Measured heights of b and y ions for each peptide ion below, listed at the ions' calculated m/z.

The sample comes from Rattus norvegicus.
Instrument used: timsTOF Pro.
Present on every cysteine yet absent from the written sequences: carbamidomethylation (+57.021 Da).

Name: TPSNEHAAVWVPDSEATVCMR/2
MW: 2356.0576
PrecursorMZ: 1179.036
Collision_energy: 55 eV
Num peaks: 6
666.284 204 b6
737.321 148 b7
808.358 999 b8
907.427 851 b9
1165.498 715 y10
1192.575 443 b11

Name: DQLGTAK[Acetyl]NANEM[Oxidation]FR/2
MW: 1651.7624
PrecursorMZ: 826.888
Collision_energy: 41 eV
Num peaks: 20
244.093 442 b2
322.187 239 y2
357.177 353 b3
414.198 418 b4
469.223 234 y3
515.246 174 b5
586.283 199 b6
598.265 368 y4
712.308 278 y5
756.389 999 b7
783.345 343 y6
870.432 209 b8
897.388 547 y7
941.469 179 b9
1067.494 119 y8
1138.531 442 y9
1184.554 179 b11
1239.579 437 y10
1296.600 298 y11
1409.684 189 y12

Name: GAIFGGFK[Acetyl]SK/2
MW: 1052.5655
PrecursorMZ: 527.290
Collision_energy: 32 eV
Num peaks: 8
242.150 286 b3
404.250 354 y3
446.240 304 b5
551.319 304 y4
608.340 281 y5
665.362 795 y6
812.430 999 y7
925.514 182 y8

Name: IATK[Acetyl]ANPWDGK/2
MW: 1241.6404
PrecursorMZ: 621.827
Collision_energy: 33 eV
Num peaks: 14
204.134 390 y2
286.176 347 b3
319.161 486 y3
456.282 240 b4
505.241 289 y4
527.319 486 b5
602.293 641 y5
641.362 353 b6
716.336 742 y6
787.373 999 y7
924.494 320 b8
957.479 401 y8
1058.526 305 y9
1129.564 171 y10

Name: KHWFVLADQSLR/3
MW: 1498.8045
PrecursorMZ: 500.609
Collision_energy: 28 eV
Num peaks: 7
503.294 329 y4
599.309 940 b4
618.321 435 y5
689.358 729 y6
698.377 494 b5
802.442 999 y7
811.461 599 b6

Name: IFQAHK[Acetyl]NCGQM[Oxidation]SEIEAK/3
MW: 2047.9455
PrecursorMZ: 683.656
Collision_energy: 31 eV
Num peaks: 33
347.193 323 y3
389.218 676 b3
412.197 274 y7 2+
441.235 530 b7 2+
460.277 548 y4
476.226 493 y8 2+
521.250 390 b8 2+
549.761 432 b9 2+
584.752 360 y10 2+
589.319 329 y5
597.314 317 b5
613.790 993 b10 2+
641.774 609 y11 2+
676.351 390 y6
687.308 512 b11 2+
726.827 55 y12 2+
730.824 390 b12 2+
767.420 140 b6
795.345 573 b13 2+
795.356 366 y13 2+
823.387 189 y7
830.875 445 y14 2+
881.463 268 b7
894.904 786 y15 2+
916.409 463 b15 2+
951.445 195 y8
968.438 999 y16 2+
1008.467 390 y9
1041.493 250 b8
1098.515 219 b9
1168.497 183 y10
1226.573 378 b10
1452.646 219 y12

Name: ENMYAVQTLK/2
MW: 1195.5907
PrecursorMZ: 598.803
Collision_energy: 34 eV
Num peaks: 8
244.093 336 b2
361.245 184 y3
375.133 258 b3
489.303 511 y4
588.372 599 y5
659.409 999 y6
822.472 557 y7
953.512 83 y8

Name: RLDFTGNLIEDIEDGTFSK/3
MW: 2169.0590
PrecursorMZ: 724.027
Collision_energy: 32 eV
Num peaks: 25
385.219 482 b3
402.704 545 b7 2+
459.246 810 b8 2+
515.788 503 b9 2+
532.288 384 b4
539.282 203 y5
570.756 601 y10 2+
580.309 719 b10 2+
627.298 615 y11 2+
633.336 147 b5
637.822 636 b11 2+
654.309 615 y6
690.357 224 b6
694.364 482 b12 2+
783.352 999 y7
804.400 685 b7
896.436 328 y8
917.484 482 b8
1011.463 433 y9
1012.484 245 b18 2+
1030.568 259 b9
1140.505 314 y10
1159.611 300 b10
1253.590 335 y11
1274.638 349 b11

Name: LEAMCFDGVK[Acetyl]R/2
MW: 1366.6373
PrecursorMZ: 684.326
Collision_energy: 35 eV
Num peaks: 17
243.134 539 b2
314.171 389 b3
345.224 821 y2
444.293 389 y3
445.212 466 b4
501.314 838 y4
605.242 833 b5
616.341 239 y5
752.311 189 b6
763.410 672 y6
867.338 283 b7
923.440 999 y7
1023.427 244 b9
1054.481 466 y8
1125.518 560 y9
1193.533 333 b10
1254.561 228 y10

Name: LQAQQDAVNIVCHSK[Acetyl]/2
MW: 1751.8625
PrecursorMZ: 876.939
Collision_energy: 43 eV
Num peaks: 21
242.150 999 b2
313.187 747 b3
413.214 592 y3
441.246 640 b4
569.304 213 b5
573.245 466 y4
672.313 718 y5
684.331 562 b6
755.368 630 b7
785.397 369 y6
854.437 398 b8
899.440 534 y7
968.480 427 b9
998.509 669 y8
1069.546 475 y9
1180.632 242 b11
1184.573 689 y10
1312.631 543 y11
1440.690 97 y12
1511.727 213 y13
1639.786 446 y14

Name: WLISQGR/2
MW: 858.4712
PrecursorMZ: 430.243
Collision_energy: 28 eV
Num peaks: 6
300.171 162 b2
360.199 171 y3
447.231 439 y4
500.287 126 b4
560.315 999 y5
673.399 389 y6

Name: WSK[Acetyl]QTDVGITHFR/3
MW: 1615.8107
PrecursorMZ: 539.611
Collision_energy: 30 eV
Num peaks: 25
274.119 725 b2
280.651 880 y4 2+
322.187 416 y2
337.169 642 b5 2+
337.193 868 y5 2+
365.703 54 y6 2+
444.217 303 b7 2+
444.224 500 b3
459.246 399 y3
472.727 606 b8 2+
523.275 523 y9 2+
560.294 999 y4
572.283 280 b4
587.304 660 y10 2+
672.357 660 y11 2+
673.330 309 b5
673.378 399 y5
715.873 505 y12 2+
730.399 654 y6
788.357 654 b6
829.468 583 y7
887.426 196 b7
944.447 143 b8
944.495 291 y8
1045.542 232 y9

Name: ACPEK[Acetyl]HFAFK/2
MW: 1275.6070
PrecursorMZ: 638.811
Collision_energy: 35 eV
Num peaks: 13
232.075 680 b2
294.181 484 y2
365.218 129 y3
512.287 319 y4
649.346 300 y5
765.335 123 b6
819.451 343 y6
912.403 306 b7
948.494 472 y7
983.440 165 b8
1045.547 999 y8
1130.509 300 b9
1205.577 67 y9

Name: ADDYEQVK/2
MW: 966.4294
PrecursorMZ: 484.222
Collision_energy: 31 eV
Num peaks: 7
246.181 484 y2
374.240 294 y3
503.282 858 y4
666.346 962 y5
722.263 159 b6
781.373 999 y6
896.400 864 y7